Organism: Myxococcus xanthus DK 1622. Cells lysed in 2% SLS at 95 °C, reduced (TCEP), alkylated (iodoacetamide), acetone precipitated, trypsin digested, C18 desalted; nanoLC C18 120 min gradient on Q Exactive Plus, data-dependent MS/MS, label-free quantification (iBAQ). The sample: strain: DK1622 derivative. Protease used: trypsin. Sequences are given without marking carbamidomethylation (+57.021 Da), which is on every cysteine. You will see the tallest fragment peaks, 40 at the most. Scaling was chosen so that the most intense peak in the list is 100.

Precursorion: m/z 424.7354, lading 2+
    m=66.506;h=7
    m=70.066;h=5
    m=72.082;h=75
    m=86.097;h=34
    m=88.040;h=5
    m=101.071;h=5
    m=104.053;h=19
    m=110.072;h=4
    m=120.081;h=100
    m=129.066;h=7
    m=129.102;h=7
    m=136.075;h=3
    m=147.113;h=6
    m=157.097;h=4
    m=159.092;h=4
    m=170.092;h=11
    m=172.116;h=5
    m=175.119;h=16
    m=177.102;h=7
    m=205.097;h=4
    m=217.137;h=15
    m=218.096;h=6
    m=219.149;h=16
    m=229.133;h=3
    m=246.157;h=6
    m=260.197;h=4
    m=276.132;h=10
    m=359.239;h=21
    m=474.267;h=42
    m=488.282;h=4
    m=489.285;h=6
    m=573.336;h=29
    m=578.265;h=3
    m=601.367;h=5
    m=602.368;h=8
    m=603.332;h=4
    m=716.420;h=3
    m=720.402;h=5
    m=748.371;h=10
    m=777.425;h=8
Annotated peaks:
175.119  y1 +R
246.157  y2 +A
359.239  y3 +I
474.267  y4 +D
573.336  y5 +V
720.402  y6 +F
777.425  y7 +G
129.066  b2 +AG
276.132  b3 +F
229.133  y2-NH3
101.071  a2
177.102  int. GF-CO
205.097  int. GF
72.082  imm. V
86.097  imm. L/I
88.040  imm. D
120.081  imm. F
Suggested sequence: AGFVDIAR
Match confidence: very strong, 99%
Could also be: n/a
Modifications: none
Intensity explained: 70%
Bonds covered: 7 of 7
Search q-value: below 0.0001
Protein match: Conserved domain protein (MXAN_0751, Q1DEA6)
Protein's organism: Myxococcus xanthus
Observed mass: 847.456 Da
Order taken from the database: none